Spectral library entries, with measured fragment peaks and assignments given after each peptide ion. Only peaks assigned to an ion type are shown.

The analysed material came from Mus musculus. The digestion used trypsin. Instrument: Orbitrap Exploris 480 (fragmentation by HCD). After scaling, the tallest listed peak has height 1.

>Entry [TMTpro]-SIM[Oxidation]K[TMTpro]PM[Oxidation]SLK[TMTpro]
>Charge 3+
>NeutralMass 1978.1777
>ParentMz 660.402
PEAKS
831.528:1.000 (y5-CH4SO)
451.321:0.947 (y1)
305.214:0.835 (cleaved tag)
477.337:0.489 (a2)
392.247:0.420 (b1)
639.068:0.407 (p-CH4SO 3+)
505.332:0.345 (b2)
895.526:0.304 (y5)
651.438:0.272 (y3)
564.404:0.255 (y2)
END
Confidence: confident, 99%

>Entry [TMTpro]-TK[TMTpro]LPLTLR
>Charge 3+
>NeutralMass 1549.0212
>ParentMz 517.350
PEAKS
175.119:1.000 (y1)
476.329:0.592 (b3 2+)
695.452:0.592 (y6-NH3)
599.389:0.465 (y5)
419.786:0.402 (b2 2+)
305.214:0.343 (cleaved tag)
694.456:0.212 (y6-H2O)
158.093:0.204 (y1-NH3)
581.397:0.173 (b5 2+)
389.251:0.143 (y3)
582.363:0.128 (y5-NH3)
END
Confidence: confident, 98%

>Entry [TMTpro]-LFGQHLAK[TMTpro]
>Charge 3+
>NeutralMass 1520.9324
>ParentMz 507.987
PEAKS
110.072:1.000 (imm(H))
750.449:0.509 (b4)
522.358:0.349 (y2)
418.299:0.198 (b1)
451.321:0.165 (y1)
622.390:0.164 (b3)
722.455:0.145 (a4)
635.443:0.141 (y3)
565.369:0.122 (b2)
390.304:0.087 (a1)
305.214:0.081 (cleaved tag)
223.156:0.072 (internal-HL-CO)
120.081:0.069 (imm(F))
444.258:0.045 (b5 2+)
251.150:0.039 (internal-HL)
887.509:0.025 (b5)
101.072:0.025 (imm(Q))
386.755:0.021 (y4 2+)
537.375:0.012 (a2)
772.505:0.012 (y4)
435.253:0.011 (b5-H2O 2+)
END
Confidence: confident, 99%

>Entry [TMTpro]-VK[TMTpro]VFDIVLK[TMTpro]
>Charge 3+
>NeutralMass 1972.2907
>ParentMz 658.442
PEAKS
599.382:1.000 (b5 2+)
451.321:0.554 (y1)
564.407:0.443 (y2)
655.924:0.360 (b6 2+)
305.215:0.297 (cleaved tag)
663.476:0.277 (y3)
705.457:0.277 (b7 2+)
776.561:0.261 (y4)
404.283:0.260 (b1)
1197.756:0.168 (b5)
418.797:0.136 (b2 2+)
468.332:0.133 (b3 2+)
376.288:0.116 (a1)
1038.665:0.106 (y6)
120.081:0.104 (imm(F))
891.589:0.087 (y5)
1409.905:0.085 (b7)
794.479:0.082 (internal-K[TMTpro]VFD)
1310.842:0.078 (b6)
END
Confidence: confident, 99%